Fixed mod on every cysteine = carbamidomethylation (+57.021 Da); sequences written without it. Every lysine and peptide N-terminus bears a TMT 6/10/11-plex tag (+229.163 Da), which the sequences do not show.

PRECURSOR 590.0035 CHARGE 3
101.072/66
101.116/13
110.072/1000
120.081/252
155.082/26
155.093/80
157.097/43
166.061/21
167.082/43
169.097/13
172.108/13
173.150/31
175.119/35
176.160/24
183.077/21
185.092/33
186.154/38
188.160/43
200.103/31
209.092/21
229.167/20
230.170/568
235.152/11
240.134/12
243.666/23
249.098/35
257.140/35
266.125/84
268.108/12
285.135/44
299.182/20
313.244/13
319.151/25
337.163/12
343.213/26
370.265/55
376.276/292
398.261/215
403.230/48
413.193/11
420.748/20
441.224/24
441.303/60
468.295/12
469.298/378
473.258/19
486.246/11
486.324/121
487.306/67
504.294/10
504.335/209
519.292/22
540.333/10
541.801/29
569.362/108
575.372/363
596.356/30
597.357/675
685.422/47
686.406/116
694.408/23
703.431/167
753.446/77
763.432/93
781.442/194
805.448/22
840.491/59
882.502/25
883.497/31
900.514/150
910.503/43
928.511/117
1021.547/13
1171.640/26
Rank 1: PAAQPSFHQAQK, almost certain
PTMs: only the fixed ones
Chemical formula: C74[13C]8H128N20[15N]2O21
Precursor mass error: +3.0 ppm
Share of listed intensity explained: 87%
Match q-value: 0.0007
Source protein: BAG family molecular chaperone regulator 3 (Bag3, Q9JLV1)
Protein positions: 225-236
Protein's organism: Mus musculus
Observed mass: 1766.989 Da
Residues the ladder does not order: P1-A2
Assignments:
y1+ 376.276
y2+ 504.335
y3+ 575.372
y4+ 703.431
y5+ 840.491
y5++ 420.748
y8+ 1171.640
b2+ 398.261
b3+ 469.298
b4+ 597.357
b5+ 694.408
b6+ 781.442
b7+ 928.511
y2-H2O+ 486.324
y2-NH3+ 487.306
y4-H2O+ 685.422
y4-NH3+ 686.406
b6-H2O+ 763.432
b7-H2O+ 910.503
a2+ 370.265
a3+ 441.303
a4+ 569.362
a6+ 753.446
a7+ 900.514
int(PS-CO) 157.097
int(PS-H2O) 167.082
int(AQ-CO) 172.108
int(PS) 185.092
int(AQ) 200.103
int(FH-CO) 257.140
int(HQ) 266.125
int(FH) 285.135
int(HQA) 337.163
int(FHQ) 413.193
immonium Q 101.072
immonium H 110.072
immonium F 120.081
tag ion 230.170

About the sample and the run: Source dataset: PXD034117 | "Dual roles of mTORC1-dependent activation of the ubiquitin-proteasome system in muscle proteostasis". Derived from Mus musculus. Recorded for this sample: material: skeletal muscle. Digested with trypsin. Mass spectrometer: Q Exactive HF.